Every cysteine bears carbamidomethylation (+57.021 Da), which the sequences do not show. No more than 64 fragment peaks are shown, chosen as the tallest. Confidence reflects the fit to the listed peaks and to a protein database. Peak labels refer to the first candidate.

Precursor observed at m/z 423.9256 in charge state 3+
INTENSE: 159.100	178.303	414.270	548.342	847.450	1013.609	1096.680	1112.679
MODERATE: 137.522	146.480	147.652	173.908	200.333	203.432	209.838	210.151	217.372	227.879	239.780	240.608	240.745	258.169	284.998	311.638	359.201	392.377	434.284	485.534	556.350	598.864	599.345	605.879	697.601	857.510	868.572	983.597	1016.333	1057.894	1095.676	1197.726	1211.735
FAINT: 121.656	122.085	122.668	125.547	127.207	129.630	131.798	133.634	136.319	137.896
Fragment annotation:
- 159.100: z1
- 258.169: z2
- 414.270: z3
- 434.284: z7^2+
- 548.342: z9^2+
- 598.864: z10^2+
- 857.510: c8
- 868.572: z7+H
- 983.597: z8+H
- 1013.609: c9
- 1095.676: z9
- 1096.680: z9+H
- 1112.679: c10
- 1197.726: z10+H
Matches: {"GTLDLQVIRVR": 0.99}
Calculated mass: 1268.7565 Da; Error: -1.2 ppm; Share of listed intensity explained: 50%; Cleavages seen: 6 of 10; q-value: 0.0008; Protein match: Spindlin interactor and repressor of chromatin-binding protein (SPINDOC, Q9BUA3); Residues: 319-329; Protein's organism: Homo sapiens; Order taken from the database: L3-D4, L5-I8

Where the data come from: Source species: Homo sapiens. Experimental condition: strain: U2OS; material: cells; genotype: HPF1 knockout; treatment: hydrogen peroxide; dose: 2 mM; time: 10 min; extract: nuclear soluble fraction, mono-ADP-ribose peptide enrichment. The proteins had been digested by trypsin. Mass spectrometer Orbitrap Fusion Lumos, fragmentation ETD.